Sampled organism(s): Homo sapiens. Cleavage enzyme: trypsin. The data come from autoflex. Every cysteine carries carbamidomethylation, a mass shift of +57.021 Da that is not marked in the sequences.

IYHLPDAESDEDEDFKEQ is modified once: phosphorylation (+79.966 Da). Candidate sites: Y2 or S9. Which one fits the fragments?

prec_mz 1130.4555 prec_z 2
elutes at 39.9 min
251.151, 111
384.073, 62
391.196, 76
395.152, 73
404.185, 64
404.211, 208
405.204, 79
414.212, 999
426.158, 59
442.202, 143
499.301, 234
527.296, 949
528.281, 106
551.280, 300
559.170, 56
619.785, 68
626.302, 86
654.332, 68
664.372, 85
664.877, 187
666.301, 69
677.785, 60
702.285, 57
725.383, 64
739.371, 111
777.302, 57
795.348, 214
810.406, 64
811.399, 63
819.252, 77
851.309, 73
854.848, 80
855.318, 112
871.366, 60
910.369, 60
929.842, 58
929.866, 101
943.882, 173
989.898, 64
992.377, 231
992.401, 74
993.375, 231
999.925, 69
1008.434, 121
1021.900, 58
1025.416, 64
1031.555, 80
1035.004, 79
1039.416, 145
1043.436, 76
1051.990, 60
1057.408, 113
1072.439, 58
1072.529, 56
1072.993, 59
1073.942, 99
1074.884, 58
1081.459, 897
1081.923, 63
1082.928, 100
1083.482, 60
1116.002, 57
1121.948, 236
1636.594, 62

The modified residue is S9: IYHLPDAES[Phospho]DEDEDFKEQ. Ion(s) b3 at 414.212, b4 at 527.296 and y16²⁺ at 992.377: match for S9, no match for Y2.

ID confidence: near certain
What each peak is: 251.151 internal HL; 391.196 internal DFK; 404.211 y3; 414.212 b3; 499.301 a4; 527.296 b4; 551.280 y4; 666.301 y5; 739.371 b6; 795.348 y6; 810.406 b7; 855.318 b14²⁺; 910.369 y7; 992.377 y16²⁺; 1008.434 b17-H3PO4²⁺; 1039.416 y8; 1057.408 b17²⁺; 1081.459 prec-H3PO4²⁺; 1121.948 prec-NH3²⁺